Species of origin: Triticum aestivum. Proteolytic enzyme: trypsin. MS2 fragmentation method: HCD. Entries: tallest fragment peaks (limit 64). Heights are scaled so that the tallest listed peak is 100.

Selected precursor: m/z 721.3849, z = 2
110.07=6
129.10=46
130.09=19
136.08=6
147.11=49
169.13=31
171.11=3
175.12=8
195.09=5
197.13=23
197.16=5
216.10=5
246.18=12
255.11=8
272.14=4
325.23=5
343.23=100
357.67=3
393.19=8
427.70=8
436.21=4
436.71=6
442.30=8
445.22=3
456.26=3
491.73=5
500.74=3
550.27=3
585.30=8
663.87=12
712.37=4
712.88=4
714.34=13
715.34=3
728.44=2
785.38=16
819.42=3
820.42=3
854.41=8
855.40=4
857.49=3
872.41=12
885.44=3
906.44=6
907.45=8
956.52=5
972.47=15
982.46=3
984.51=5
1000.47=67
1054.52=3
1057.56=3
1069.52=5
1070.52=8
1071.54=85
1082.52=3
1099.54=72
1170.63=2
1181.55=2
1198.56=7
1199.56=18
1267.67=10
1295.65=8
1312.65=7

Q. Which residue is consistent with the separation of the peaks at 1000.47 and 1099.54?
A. The gap is 99.07, which matches valine (V), residue mass 99.07.

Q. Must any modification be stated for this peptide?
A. The answer is no.

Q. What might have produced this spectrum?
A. DRIAEEASQVPVK - firm

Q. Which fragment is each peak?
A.
y3 343.23
a10 1071.54
b10 1099.54
b9 1000.47
y1 147.11
y1-H2O 129.10
internal-VP-CO 169.13
internal-VP 197.13
y1-NH3 130.09
b7 785.38
a9 972.47
b6 714.34
y2 246.18
y12 2+ 663.87
b8 872.41
a12 1267.67
b8-H2O 854.41
b8-H2O 2+ 427.70
y4 442.30
b12 1295.65
b7 2+ 393.19
b2-NH3 255.11
b5 585.30
b8 2+ 436.71
b9-H2O 2+ 491.73
y3-H2O 325.23
internal-SQ 216.10
parent-NH3 2+ 712.88
b2 272.14
b8-NH3 855.40
b10 2+ 550.27
y10 1057.56
b9-H2O 982.46
b9 2+ 500.74
b10-NH3 1082.52
b6 2+ 357.67
b4 456.26
y7 728.44
y11 1170.63